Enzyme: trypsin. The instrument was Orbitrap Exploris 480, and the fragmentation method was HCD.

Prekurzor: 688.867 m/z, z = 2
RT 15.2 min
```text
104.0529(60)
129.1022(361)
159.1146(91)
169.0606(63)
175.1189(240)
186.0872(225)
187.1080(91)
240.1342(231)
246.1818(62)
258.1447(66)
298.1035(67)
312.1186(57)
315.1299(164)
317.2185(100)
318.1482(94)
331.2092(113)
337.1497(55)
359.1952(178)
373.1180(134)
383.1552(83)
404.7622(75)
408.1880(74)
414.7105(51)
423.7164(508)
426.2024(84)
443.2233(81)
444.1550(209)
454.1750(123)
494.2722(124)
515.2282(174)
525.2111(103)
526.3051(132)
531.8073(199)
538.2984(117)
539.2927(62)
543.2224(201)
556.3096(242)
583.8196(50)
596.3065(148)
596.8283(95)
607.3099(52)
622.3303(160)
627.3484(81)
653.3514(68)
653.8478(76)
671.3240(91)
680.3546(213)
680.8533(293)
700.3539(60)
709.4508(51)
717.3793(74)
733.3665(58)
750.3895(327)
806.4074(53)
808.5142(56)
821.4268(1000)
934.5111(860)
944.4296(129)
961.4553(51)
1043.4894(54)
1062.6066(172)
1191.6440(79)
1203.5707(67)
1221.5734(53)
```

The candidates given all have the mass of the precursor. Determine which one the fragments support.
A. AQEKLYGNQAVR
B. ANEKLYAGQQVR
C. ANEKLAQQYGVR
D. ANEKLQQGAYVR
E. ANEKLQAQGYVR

C, sequence ANEKLAQQYGVR.

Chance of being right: 99%
Peak identities: 175.12 y1 | 331.21 y3 | 494.27 y4 | 622.33 y5 | 750.39 y6 | 821.43 y7 | 934.51 y8 | 1062.61 y9 | 531.81 y9^2 | 1191.64 y10 | 653.35 y11^2 | 186.09 b2 | 315.13 b3 | 443.22 b4 | 556.31 b5 | 627.35 b6 | 733.37 y6-NH3 | 169.06 b2-NH3 | 298.10 b3-NH3 | 426.20 b4-NH3 | 538.30 b5-H2O | 680.35 parent-NH3^2 | 240.13 int EK-H2O | 258.14 int EK | 653.85 y11^2 iso1 | 680.85 parent-NH3^2 iso1